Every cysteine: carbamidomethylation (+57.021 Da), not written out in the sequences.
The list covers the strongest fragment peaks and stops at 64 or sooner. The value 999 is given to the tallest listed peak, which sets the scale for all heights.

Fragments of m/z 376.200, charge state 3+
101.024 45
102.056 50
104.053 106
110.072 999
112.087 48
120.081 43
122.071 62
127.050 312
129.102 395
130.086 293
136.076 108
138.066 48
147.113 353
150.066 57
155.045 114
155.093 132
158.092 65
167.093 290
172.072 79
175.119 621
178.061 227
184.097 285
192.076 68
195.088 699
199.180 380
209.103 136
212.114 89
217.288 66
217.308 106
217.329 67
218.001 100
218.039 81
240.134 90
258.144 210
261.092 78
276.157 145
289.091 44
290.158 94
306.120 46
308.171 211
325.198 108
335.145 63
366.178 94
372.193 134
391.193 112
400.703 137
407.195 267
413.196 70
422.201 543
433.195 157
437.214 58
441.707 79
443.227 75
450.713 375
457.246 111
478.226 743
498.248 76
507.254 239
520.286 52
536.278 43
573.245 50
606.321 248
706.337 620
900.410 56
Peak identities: 175.119 y1 +R, 391.193 y3 +TD, 478.226 y4 +S, 706.337 y5 +K[Succinyl], 422.201 y6++ +H, 900.410 y7 +G, 450.713 y7++, 507.254 y8++ +L, 158.092 y1-NH3, 413.196 y6-H2O++, 441.707 y7-H2O++, 498.248 y8-H2O++, 199.180 a2, 167.093 internal GH-CO, 195.088 internal GH, 308.171 internal LGH, 366.178 internal HK[Succinyl], 110.072 immonium H, 112.087 immonium R-NH3
Shortlist:
#1 ILGHK[Succinyl]STDR 0.99
Modifications: succinylation on K5
Monoisotopic mass: 1125.5778 Da
Cleavages seen: 7 of 8
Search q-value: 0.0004
Neutral mass: 1125.578 Da
Order not fixed by the main ion series: T7-D8

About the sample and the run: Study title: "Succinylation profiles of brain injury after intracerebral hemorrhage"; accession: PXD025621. The biological source of the sample is Mus musculus. Sample conditions: strain: C57BL/6; material: brain tissue; treatment: sham (saline injection); time: 3 days after surgery; extract: succinyllysine-enriched peptides. Digestion protease: trypsin. The spectra come from Q Exactive HF, and fragmentation was by HCD.